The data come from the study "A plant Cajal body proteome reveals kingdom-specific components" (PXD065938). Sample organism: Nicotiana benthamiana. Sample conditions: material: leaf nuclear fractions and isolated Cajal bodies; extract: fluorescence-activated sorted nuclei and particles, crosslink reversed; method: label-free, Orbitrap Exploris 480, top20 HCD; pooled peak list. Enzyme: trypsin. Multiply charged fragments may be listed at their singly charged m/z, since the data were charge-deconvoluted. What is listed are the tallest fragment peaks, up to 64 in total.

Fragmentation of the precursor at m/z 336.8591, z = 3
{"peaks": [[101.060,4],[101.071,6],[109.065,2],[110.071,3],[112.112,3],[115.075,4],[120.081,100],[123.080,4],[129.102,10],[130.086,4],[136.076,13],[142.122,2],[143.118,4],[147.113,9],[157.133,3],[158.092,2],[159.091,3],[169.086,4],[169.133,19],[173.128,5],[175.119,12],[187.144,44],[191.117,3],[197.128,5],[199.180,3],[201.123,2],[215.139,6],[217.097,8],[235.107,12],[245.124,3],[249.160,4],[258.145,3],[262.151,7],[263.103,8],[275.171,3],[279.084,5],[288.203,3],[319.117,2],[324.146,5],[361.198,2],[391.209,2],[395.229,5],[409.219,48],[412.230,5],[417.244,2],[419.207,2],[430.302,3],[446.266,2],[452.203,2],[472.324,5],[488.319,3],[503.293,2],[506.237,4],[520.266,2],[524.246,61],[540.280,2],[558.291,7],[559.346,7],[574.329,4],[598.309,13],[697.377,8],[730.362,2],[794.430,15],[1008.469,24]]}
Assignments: 101.07 = imm. Q; 110.07 = imm. H; 129.10 = y1-H2O; 130.09 = y1-NH3; 147.11 = y1; 159.09 = imm. W; 187.14 = a2; 197.13 = b2-H2O; 215.14 = b2; 258.15 = y2-NH3; 275.17 = y2; 412.23 = y3; 452.20 = int(WHQ); 520.27 = int(PVWH); 598.31 = y4; 697.38 = y5; 794.43 = y6
Match: TLPVWHQK 0.99
Modifications: none
Precursor mass error: +0.2 ppm
Matched intensity: 25%
Bonds covered: 6 of 7
Order not fixed by the main ion series: T1-L2